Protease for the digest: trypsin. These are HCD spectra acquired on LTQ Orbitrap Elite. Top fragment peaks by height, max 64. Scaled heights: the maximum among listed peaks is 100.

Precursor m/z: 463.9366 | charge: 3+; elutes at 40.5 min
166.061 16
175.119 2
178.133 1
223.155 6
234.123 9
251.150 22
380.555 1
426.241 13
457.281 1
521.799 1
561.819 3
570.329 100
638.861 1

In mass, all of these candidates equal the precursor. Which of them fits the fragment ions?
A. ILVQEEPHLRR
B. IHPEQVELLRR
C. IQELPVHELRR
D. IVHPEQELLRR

B - IHPEQVELLRR.

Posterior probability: 99%
Interpreted peaks: 570.329 [y9++] | 251.150 [b2] | 426.241 [y10+++] | 223.155 [a2] | 561.819 [y9-NH3++] | 175.119 [y1] | 638.861 [y10++] | 521.799 [y8++] | 380.555 [y9+++] | 457.281 [y7++]